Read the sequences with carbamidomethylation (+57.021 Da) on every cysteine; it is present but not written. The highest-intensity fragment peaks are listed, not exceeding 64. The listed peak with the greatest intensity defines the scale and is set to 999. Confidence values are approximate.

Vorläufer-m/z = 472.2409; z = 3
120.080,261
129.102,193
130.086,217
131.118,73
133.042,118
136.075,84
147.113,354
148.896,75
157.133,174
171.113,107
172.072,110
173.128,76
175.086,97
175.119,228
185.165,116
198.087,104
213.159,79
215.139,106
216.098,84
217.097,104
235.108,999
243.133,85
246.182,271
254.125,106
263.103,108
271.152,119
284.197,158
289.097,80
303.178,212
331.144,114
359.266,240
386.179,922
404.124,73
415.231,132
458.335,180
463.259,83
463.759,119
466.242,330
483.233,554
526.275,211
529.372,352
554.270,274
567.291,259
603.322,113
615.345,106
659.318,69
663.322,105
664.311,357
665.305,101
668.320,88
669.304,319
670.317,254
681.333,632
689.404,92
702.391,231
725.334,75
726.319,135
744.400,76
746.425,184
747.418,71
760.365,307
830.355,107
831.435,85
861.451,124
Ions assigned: 129.102 -> y1-H2O | 130.086 -> y1-NH3 | 133.042 -> imm. C(cam) | 147.113 -> y1 | 246.182 -> y2 | 254.125 -> b2-NH3 | 271.152 -> b2 | 284.197 -> internal AVL | 289.097 -> internal GCA | 331.144 -> internal CAV | 359.266 -> y3 | 386.179 -> b3 | 404.124 -> internal ADGC | 458.335 -> y4 | 466.242 -> precursor-H2O³⁺ | 483.233 -> b4 | 526.275 -> a5 | 529.372 -> y5 | 554.270 -> b5 | 669.304 -> b6 | 689.404 -> y6 | 726.319 -> b7 | 746.425 -> y7 | 861.451 -> y8
Peptide call: NRDPADGCAVLVK
Posterior probability: 0.99
Precursor mass error: -1.8 ppm | Matched intensity: 46% | Cleavages seen: 11 of 12 | Protein: SAG-related sequence SRS44 (SRS44, S8EZL1) | Protein positions: 344-356 | Stretches of unproven order: N1-R2

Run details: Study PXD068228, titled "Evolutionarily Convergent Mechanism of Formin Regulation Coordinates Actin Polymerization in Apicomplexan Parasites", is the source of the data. The origin of the sample is Toxoplasma gondii ME49. Recorded for this sample: strain: ME49; extract: in-gel tryptic digest. Enzyme used for proteolysis: trypsin. The peptides were measured on Orbitrap Eclipse.